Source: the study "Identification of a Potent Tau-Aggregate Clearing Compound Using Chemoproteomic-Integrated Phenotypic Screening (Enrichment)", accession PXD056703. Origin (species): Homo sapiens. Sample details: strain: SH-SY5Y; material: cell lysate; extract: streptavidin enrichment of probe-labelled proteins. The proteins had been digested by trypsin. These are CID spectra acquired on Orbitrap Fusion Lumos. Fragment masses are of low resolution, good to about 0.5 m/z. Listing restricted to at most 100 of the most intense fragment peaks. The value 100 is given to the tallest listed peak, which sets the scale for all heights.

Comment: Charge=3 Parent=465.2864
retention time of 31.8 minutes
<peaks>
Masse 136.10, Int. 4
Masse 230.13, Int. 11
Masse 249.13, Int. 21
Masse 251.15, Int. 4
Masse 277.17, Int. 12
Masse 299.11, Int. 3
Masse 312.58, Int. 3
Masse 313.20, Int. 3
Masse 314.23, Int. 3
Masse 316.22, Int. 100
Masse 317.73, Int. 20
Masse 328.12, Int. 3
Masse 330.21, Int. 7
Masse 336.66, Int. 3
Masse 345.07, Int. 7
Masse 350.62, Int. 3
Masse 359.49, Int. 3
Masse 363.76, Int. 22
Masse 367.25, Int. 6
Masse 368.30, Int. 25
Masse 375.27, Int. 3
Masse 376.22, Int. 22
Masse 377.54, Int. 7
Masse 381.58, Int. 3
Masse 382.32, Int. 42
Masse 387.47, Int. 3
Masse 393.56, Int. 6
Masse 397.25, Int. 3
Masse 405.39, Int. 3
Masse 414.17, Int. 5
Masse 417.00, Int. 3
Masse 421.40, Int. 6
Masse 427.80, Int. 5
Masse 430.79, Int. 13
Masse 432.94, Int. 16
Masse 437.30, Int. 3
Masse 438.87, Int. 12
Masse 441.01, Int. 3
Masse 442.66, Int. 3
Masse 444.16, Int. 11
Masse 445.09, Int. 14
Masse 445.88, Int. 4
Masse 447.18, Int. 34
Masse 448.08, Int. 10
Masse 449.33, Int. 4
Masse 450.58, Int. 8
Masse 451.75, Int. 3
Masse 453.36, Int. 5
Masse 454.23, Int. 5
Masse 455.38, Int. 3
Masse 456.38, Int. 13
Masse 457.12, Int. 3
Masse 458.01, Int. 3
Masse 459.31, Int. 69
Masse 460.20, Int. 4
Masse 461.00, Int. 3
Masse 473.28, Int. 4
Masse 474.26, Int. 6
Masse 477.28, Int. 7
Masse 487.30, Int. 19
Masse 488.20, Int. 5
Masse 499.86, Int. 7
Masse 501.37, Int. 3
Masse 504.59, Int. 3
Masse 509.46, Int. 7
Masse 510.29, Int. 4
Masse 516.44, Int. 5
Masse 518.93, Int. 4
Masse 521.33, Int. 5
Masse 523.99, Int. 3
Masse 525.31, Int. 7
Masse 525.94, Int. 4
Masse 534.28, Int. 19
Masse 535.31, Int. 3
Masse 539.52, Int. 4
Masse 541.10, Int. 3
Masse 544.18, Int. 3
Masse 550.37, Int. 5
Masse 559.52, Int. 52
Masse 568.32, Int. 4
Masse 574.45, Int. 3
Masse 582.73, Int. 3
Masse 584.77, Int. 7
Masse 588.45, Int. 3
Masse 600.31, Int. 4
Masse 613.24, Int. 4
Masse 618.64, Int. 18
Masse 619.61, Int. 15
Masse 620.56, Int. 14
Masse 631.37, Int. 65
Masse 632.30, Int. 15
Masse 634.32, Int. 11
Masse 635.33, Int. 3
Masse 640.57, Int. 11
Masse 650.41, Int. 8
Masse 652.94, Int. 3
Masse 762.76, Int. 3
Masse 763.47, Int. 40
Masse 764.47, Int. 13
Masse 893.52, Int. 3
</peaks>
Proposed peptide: LYK(tmt)EPSAK(tmt) (0.99)
Chemical formula: C59[13C]8H110N12[15N]2O17; Monoisotopic mass: 1392.8382 Da; Error: -0.6 ppm; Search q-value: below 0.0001; Residues the ladder does not order: L1-Y2
Ions assigned:
376.22 y1 +K(tmt)
447.18 y2 +A
534.28 y3 +S
631.37 y4 +P
316.22 y4²⁺
559.52 y6²⁺ +K(tmt)E
277.17 b2 +LY
634.32 b3 +K(tmt)
317.73 b3²⁺
763.47 b4 +E
382.32 b4²⁺
430.79 b5²⁺ +P
249.13 a2
459.31 p-H2O³⁺
136.10 immonium Y
448.08 y2 13C
535.31 y3 13C
632.30 y4 13C
635.33 b3 13C
764.47 b4 13C